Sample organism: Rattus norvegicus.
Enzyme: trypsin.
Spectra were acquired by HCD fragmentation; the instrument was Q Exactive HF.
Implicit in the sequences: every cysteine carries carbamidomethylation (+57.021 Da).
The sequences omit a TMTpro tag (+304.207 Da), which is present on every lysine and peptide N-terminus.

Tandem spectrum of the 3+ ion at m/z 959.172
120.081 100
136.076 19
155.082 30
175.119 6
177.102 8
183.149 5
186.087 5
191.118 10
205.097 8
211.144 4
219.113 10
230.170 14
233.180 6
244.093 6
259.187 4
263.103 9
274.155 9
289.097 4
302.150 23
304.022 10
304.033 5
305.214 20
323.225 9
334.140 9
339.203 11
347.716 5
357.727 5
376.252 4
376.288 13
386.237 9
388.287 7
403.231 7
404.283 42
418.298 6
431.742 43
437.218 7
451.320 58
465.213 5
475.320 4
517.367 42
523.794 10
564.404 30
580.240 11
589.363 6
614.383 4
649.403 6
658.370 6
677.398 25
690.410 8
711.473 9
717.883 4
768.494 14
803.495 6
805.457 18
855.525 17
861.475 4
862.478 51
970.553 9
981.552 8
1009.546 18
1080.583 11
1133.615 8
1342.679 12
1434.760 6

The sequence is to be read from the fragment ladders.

Charge 3+ and m/z 959.172 put the neutral mass of the precursor at 2874.494 Da.

Reading from the C-terminal end, the y series starts at water plus a proton (19.018):
y1 451.320: +432.302 = K(+304.21)
y2 564.404: +113.084 = L/I
y3 711.473: +147.069 = F
y4 768.494: +57.021 = G
y5 855.525: +87.031 = S
y6 970.553: +115.028 = D
y7 1133.615: +163.062 = Y
y? 1434.760: +301.145 = an unresolved gap
Delta mass, final y ion to intact peptide (MH+): 1440.74 = an unresolved gap

The b series is read from the N-terminus and starts from a proton (1.007):
b1 404.283: +403.276 = V with the terminal +304.21
b2 517.367: +113.084 = L/I
b3 677.398: +160.031 = C(+57.02)
b4 805.457: +128.059 = Q
b5 862.478: +57.021 = G
b6 1009.546: +147.068 = F
b7 1080.583: +71.037 = A
b9 1342.679: +262.096 = possibly D + F, or M + M (order not shown)

From b 1342.679, y 1434.760 and the neutral mass: 99.07 = V

Result: VLCQGFA[262.096 Da]V[301.145 Da]YDSGFLK, incomplete where a mass is shown. Any L could be I.

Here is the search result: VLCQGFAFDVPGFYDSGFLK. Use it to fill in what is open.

FD weighs 262.095, for the gap of 262.096.
PGF weighs 301.143, for the gap of 301.145.
Its calculated mass is 2874.491 Da, and the precursor gives 2874.494.

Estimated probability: 0.99
Labelled peaks: 120.081 immonium F, 136.076 immonium Y, 155.082 int(PG), 177.102 int(GF-CO), 186.087 int(QG), 191.118 int(FA-CO), 205.097 int(GF), 219.113 int(FA), 263.103 int(FD), 289.097 int(CQ), 302.150 int(PGF), 305.214 tag ion, 334.140 int(AFD), 376.288 a1, 404.283 b1, 451.320 y1, 465.213 int(PGFY), 517.367 b2, 564.404 y2, 580.240 int(PGFYD), 649.403 a3, 677.398 b3, 711.473 y3, 717.883 y10 2+, 768.494 y4, 805.457 b4, 855.525 y5, 862.478 b5, 970.553 y6, 981.552 a6, 1009.546 b6, 1080.583 b7, 1133.615 y7, 1342.679 b9, 1434.760 y10